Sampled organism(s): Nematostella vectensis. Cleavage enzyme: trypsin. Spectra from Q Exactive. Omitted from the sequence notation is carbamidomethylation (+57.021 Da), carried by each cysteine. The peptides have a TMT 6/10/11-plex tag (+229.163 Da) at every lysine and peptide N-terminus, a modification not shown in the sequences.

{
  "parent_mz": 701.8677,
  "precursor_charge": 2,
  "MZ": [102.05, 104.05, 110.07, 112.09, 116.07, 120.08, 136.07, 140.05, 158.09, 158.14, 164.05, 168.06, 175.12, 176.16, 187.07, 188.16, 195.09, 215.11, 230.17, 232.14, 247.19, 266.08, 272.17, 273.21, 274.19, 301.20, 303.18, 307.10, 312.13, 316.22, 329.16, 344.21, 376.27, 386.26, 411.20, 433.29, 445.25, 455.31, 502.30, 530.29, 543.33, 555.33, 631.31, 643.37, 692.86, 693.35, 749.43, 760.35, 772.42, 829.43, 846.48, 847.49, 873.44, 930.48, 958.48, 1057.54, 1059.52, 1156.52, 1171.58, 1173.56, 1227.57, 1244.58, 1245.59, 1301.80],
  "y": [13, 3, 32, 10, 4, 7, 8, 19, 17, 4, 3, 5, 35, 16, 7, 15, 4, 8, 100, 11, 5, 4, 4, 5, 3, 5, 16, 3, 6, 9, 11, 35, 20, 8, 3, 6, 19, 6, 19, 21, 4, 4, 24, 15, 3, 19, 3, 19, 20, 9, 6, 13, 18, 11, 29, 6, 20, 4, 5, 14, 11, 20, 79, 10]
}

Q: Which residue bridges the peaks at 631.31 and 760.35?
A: The spacing of 129.04 matches glutamate (E), whose residue mass is 129.04.

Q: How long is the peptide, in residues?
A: Length: 10 residues.

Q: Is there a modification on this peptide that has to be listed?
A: Nope.

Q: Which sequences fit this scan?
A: {"NWIEGEVNGR": "high"}

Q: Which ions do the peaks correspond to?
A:
102.05 → imm. E
112.09 → imm. R-NH3
158.09 → y1-NH3
175.12 → y1
187.07 → internal EG
215.11 → y2-NH3
230.17 → cleaved tag
232.14 → y2
316.22 → a1
329.16 → y3-NH3
344.21 → b1
445.25 → y4
502.30 → a2
530.29 → b2
631.31 → y6
643.37 → b3
692.86 → precursor-H2O++
693.35 → precursor-NH3++
760.35 → y7
772.42 → b4
829.43 → b5
873.44 → y8
930.48 → a6
958.48 → b6
1057.54 → b7
1059.52 → y9